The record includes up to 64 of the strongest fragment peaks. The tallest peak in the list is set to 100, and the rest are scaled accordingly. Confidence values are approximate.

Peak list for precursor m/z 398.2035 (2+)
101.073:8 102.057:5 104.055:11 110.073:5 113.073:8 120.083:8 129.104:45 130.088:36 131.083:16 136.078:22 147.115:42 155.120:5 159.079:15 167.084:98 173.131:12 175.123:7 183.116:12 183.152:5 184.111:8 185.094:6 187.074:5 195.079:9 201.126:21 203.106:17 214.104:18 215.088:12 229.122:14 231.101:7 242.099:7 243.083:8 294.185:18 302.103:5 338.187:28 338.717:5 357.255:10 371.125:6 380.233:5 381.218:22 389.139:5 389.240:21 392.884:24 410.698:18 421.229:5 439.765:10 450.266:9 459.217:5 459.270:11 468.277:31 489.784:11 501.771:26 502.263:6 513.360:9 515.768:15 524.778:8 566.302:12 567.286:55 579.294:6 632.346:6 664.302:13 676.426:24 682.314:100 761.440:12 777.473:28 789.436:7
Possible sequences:
1) IDGESFK, 0.99
Formula: C35H54N8O13
Mass error: +14.3 ppm
Share of listed intensity explained: 36%
From protein: Lipid II isoglutaminyl synthase (glutamine-hydrolyzing) subunit MurT (murT, A0A5F0MXP9)
Species: Carnobacterium divergens
Order taken from the database: G3-E4
Ion assignments:
102.057 → imm. E
120.083 → imm. F
129.104 → y1-H2O
130.088 → y1-NH3
147.115 → y1
201.126 → a2
229.122 → b2
294.185 → y2
302.103 → int DGE
381.218 → y3
567.286 → y5
664.302 → y6-H2O
682.314 → y6
Another precursor seems to contribute: QMGTTYRPLK, 3+, precursor 398.89. Ions: y3 357.255, y4 513.360, y5 676.426, y6 777.473

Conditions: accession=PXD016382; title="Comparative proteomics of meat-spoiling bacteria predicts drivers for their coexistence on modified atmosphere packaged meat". Experimental condition: material: bacterial cells; medium: meat simulation medium; time: exponential growth phase. Proteins were digested with trypsin. The peptide ions were fragmented by HCD; the mass spectrometer was Q Exactive HF-X.